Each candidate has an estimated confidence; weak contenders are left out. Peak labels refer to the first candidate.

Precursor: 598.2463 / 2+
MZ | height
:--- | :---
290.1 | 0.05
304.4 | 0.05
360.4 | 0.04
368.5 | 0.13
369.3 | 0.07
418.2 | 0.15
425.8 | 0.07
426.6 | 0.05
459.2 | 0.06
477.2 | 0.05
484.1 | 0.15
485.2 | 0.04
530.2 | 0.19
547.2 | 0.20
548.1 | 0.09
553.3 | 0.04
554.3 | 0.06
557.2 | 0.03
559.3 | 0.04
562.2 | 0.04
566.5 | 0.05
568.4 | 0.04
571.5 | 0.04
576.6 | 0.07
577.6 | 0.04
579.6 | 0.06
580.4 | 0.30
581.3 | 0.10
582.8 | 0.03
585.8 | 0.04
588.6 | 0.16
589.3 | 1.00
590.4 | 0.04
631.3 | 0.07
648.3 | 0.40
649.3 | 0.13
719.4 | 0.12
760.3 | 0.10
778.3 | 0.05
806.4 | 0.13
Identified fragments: {"precursor-H2O++": 589.3, "y5+": 648.3, "y4+": 547.2, "b5-H2O+ or y4-NH3+": 530.2, "y3+": 418.2, "y7+": 806.4, "b6+": 649.3, "y6+": 719.4, "b7-H2O+": 760.3, "b4-H2O+": 459.2, "y2+": 290.1, "b7+": 778.3, "b4+": 477.2}
Plausible peptides: {"[Gln->pyro-Glu]-QDYSATEQDR": "very strong, 99%"}
Molecular formula: C48H70N14O22
Calculated mass: 1194.4789 Da
Intensity explained: 58%
Cleavages seen: 6 of 9
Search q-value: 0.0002
Precursor neutral mass: 1194.478 Da
Order taken from the database: Q1-Y3, D9-R10

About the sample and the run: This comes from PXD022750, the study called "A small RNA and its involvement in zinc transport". The sample originates from Haloferax volcanii. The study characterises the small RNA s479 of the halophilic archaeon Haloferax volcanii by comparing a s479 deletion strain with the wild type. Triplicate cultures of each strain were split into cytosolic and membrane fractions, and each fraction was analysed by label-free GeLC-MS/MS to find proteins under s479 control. Cells lysed by sonication; cytosolic and membrane fractions separated by ultracentrifugation; 20 µg protein by 1D SDS-PAGE, 10 gel slices, in-gel trypsin digestion; C18 nano-LC (EASY-nLC II), 86 min gradient, LTQ Orbitrap Velos Pro, label-free. Conditions of this sample: strain: H66; genotype: wild type; material: cells; extract: cytosolic fraction; medium: Hv-Ca medium with uracil; time: exponential phase (OD650 0.6-0.74). Protein cleavage by trypsin. These are CID spectra acquired on LTQ Orbitrap Velos. Expect fragment mass errors of up to 0.5 m/z.